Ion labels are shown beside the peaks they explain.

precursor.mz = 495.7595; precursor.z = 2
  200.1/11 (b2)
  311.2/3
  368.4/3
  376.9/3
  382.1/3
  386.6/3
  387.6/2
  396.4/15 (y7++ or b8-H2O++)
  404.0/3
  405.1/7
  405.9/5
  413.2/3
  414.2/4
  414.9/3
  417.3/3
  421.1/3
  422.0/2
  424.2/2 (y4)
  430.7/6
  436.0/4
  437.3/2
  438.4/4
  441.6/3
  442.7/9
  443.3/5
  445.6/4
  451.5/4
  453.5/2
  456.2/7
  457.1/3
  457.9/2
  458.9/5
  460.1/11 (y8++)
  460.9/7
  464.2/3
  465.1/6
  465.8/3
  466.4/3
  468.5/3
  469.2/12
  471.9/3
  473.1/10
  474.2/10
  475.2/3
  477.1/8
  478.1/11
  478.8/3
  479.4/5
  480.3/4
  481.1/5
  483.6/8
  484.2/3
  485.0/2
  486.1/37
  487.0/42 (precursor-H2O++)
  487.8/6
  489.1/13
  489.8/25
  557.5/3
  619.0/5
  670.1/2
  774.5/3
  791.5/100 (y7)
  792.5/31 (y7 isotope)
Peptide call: AKPRNQGGY
Assignment confidence: firm, 99%
Modified residues: none | Molecular formula: C42H67N15O13 | Theoretical neutral mass: 989.5043 Da | Precursor error: +0.2 ppm | Bonds covered: 3 of 8 | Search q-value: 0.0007 | Measured neutral mass: 989.504 Da | Stretches of unproven order: P3-N5, Q6-Y9

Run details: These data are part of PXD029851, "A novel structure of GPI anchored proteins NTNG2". The sample comes from Homo sapiens. HA-NTNG2 expressed in Expi293F cells, released by PI-PLC, affinity-purified, SDS-PAGE, in-gel chymotrypsin digestion; nano reversed-phase C18 LC-MS/MS on LTQ Orbitrap Velos. Recorded for this sample: strain: Expi293F; material: purified protein from PI-PLC-released cell supernatant; genotype: transient expression of HA-NTNG2; extract: HA affinity purification, in-gel chymotrypsin digest. Digested with chymotrypsin. Note that the instrument was LTQ Orbitrap Velos. Fragment masses are of low resolution, good to about 0.5 m/z.